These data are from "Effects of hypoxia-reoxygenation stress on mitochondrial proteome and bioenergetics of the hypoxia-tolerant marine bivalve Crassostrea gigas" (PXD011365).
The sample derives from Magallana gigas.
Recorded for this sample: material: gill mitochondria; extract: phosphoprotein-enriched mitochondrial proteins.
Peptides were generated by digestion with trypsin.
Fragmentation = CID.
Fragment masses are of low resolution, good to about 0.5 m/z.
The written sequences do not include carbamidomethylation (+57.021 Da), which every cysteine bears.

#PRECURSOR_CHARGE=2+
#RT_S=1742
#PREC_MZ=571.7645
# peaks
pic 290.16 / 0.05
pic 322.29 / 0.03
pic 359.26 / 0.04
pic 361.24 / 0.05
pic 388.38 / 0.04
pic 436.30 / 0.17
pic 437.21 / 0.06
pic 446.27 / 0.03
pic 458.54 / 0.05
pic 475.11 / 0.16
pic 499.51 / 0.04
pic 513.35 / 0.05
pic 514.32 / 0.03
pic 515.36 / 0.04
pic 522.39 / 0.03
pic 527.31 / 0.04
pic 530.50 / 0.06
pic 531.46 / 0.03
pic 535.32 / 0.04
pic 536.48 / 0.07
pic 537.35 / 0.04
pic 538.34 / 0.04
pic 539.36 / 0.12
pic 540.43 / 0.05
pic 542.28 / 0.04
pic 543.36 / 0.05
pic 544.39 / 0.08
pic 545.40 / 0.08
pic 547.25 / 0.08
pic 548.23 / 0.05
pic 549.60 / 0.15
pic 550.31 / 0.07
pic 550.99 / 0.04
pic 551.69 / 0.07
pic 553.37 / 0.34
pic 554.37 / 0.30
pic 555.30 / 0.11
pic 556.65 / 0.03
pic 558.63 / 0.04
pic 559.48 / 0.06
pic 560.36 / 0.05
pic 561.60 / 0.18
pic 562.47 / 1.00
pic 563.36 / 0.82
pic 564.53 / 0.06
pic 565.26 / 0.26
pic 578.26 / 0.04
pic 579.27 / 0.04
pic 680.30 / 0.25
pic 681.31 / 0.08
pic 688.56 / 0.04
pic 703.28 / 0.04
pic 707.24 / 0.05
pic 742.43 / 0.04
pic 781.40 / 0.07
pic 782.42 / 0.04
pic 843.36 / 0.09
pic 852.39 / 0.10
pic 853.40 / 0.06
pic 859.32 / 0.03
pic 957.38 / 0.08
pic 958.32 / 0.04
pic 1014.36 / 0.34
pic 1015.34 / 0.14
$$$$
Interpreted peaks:
436.30	y4
565.26	y5 +E
680.30	y6 +D
843.36	y7 +Y
957.38	y8 +N
1014.36	y9 +G
578.26	b5
707.24	b6 +E
361.24	y3-H2O
547.25	y5-H2O
446.27	b4-NH3
562.47	parent-H2O++
437.21	y4 M+1
681.31	y6 M+1
958.32	y8 M+1
1015.34	y9 M+1
Potential peptides:
- KGNYDEGFGR: 99%
Molecular formula: C49H71N15O17; Calculated mass: 1141.5152 Da; Mass error: -0.7 ppm; Bonds covered: 6 of 9; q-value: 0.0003; Species: Magallana gigas; Stretches of unproven order: G7-R10